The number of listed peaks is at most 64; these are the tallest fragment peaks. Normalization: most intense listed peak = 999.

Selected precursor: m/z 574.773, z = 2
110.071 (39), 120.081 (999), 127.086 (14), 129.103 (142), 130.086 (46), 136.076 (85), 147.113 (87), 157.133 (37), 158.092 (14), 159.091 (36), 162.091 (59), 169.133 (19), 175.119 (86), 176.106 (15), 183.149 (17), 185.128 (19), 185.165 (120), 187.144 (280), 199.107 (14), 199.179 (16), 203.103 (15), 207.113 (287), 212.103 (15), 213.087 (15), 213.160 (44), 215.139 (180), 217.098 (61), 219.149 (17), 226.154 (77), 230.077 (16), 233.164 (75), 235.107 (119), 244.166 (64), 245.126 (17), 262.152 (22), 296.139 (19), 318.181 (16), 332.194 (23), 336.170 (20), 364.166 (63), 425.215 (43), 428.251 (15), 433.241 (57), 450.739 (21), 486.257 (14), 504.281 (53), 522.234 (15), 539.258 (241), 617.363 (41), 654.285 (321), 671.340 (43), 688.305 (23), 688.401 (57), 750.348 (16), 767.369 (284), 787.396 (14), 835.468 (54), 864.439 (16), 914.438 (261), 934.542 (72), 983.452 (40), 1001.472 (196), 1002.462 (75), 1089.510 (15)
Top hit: FSFLDNYSR [99%]
Calculated monoisotopic mass: 1147.5298 Da; Cleavages seen: 8 of 8; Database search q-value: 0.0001
Peaks accounted for: 120.081 -> F immonium, 136.076 -> Y immonium, 158.092 -> y(1)-NH3, 175.119 -> y(1), 207.113 -> a(2), 217.098 -> b(2)-H2O, 230.077 -> int DN, 235.107 -> b(2), 245.126 -> y(2)-NH3, 262.152 -> y(2), 364.166 -> b(3)-H2O, 425.215 -> y(3), 522.234 -> y(4)-NH3, 539.258 -> y(4), 654.285 -> y(5), 750.348 -> y(6)-NH3, 767.369 -> y(6), 914.438 -> y(7), 983.452 -> y(8)-H2O, 1001.472 -> y(8)

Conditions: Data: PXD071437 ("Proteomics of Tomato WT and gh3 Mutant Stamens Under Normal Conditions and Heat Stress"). Sample origin: Solanum lycopersicum. Experimental condition: strain: Micro-Tom; material: stamens from 10 mm floral buds. The proteins had been digested by trypsin. Measurements were performed with Q Exactive as the instrument.